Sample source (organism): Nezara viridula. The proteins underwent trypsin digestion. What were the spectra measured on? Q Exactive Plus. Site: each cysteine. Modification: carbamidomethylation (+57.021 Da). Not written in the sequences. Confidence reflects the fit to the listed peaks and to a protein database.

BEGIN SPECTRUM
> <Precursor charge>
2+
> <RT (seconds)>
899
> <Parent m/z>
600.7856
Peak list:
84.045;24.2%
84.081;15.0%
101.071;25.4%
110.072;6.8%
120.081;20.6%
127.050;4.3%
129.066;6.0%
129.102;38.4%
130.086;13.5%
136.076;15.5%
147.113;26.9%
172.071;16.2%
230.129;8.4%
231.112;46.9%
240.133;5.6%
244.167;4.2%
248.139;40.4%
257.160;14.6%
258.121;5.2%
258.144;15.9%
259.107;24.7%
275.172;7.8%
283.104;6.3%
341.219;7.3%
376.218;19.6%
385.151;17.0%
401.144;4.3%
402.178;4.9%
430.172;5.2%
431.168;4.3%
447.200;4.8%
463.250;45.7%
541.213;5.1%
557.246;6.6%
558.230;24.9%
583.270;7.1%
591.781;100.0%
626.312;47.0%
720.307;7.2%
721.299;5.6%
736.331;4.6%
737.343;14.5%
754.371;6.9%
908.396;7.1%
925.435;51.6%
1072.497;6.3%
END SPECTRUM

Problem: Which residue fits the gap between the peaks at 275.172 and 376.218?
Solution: Difference 101.046, in line with threonine (T) (residue mass 101.048).

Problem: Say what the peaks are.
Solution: y1 = 147.113, y2 = 275.172, y3 = 376.218, y4 = 463.250, y5 = 626.312, y6 = 754.371, y8 = 925.435, y9 = 1072.497, b4 = 447.200, y1-H2O = 129.102, y1-NH3 = 130.086, y2-H2O = 257.160, y2-NH3 = 258.144, y6-NH3 = 737.343, b2-H2O = 258.121, b2-NH3 = 259.107, b4-NH3 = 430.172, b5-H2O = 557.246, b5-NH3 = 558.230, b6-H2O = 720.307, b6-NH3 = 721.299, b8-H2O = 908.396, a1 = 101.071, a2 = 248.139, precursor-H2O²⁺ = 591.781, int. GN = 172.071, imm(Q-NH3) = 84.045, imm(K-NH3) = 84.081, imm(F) = 120.081, imm(Y) = 136.076

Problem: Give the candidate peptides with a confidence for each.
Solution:
1. QFGNQYSTQK (99%)

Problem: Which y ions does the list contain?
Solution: y1, y2, y3, y4, y5, y6, y8 and y9.